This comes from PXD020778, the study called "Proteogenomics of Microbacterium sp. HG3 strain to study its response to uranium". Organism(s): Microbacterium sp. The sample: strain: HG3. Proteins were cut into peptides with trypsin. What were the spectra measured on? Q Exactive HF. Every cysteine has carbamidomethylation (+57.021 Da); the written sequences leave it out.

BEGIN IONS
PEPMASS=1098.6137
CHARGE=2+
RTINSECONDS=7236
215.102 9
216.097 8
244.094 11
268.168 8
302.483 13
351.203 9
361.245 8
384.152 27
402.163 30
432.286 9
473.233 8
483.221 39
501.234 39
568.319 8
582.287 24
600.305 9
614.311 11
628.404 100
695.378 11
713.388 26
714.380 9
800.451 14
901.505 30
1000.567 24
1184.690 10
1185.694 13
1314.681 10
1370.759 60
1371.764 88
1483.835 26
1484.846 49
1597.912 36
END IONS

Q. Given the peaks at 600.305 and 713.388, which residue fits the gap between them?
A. Spacing 113.083 -> leucine or isoleucine (L/I), residue mass 113.084.

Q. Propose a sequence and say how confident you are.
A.
1. SAGADVVLIGEALVTGDPVATLK (confident, 99%)

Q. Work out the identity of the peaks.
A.
DV internal	215.102
b3	216.097
GAD internal	244.094
PVA internal	268.168
y3	361.245
b5-H2O	384.152
b5	402.163
y4	432.286
a6	473.233
b6-H2O	483.221
b6	501.234
b7-H2O	582.287
b7	600.305
y6	628.404
b8-H2O	695.378
b8	713.388
y8	800.451
y9	901.505
y10	1000.567
y12	1184.690
y12 13C	1185.694
y14	1370.759
y14 13C	1371.764
y15	1483.835

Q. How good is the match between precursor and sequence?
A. Calculation gives m/z 1098.6097, hence an error of +3.6 ppm.

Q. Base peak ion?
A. Ion y6 is the peak at m/z 628.404: the last 6 residues (PVATLK), charge 1+.

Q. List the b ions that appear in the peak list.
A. b3, b5, b6, b7 and b8.

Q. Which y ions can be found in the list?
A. y3, y4, y6, y8, y9, y10, y12, y14 and y15.